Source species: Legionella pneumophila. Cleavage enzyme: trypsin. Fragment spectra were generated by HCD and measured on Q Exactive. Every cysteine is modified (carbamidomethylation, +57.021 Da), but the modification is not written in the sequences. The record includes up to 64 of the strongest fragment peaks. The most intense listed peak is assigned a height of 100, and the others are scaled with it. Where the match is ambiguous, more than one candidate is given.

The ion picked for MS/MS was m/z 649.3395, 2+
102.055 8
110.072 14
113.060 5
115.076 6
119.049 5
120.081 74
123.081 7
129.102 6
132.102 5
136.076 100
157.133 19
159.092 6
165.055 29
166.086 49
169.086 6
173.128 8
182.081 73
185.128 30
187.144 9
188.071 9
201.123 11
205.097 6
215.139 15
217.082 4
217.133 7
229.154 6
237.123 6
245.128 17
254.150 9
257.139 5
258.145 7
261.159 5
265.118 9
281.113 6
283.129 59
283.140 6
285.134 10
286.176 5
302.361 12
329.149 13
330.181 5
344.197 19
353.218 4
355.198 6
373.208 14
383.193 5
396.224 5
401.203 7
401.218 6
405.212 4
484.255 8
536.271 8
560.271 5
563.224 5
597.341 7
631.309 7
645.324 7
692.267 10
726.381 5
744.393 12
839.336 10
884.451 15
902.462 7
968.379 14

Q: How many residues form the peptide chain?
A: Residue count: 12.

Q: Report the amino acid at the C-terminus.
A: Tyrosine, Y.

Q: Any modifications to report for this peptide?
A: No, none to report.

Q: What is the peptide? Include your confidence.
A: IATDPFVGTLTY, very strong

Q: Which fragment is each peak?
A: {"F immonium": 120.081, "Y immonium": 136.076, "a2+": 157.133, "y1+": 182.081, "b2+": 185.128, "int TL-CO": 187.144, "int TL": 215.139, "int TD": 217.082, "int PF-CO": 217.133, "int PF": 245.128, "int VGT": 258.145, "y2-H2O+": 265.118, "y2+": 283.129, "b3+": 286.176, "int PFV": 344.197, "a4+": 373.208, "b4-H2O+": 383.193, "b4+": 401.203, "int PFVG": 401.218, "int FVGT": 405.212, "y5-H2O+": 536.271, "b6+": 645.324, "b7-H2O+": 726.381, "b7+": 744.393, "b9-H2O+": 884.451, "b9+": 902.462}

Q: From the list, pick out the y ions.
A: y1 and y2.

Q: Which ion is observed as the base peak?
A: What appears at m/z 136.076 is Y immonium, namely the immonium ion of tyrosine.

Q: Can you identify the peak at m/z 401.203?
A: Ion b4+ is the peak at m/z 401.203: the first 4 residues (IATD), charge 1+.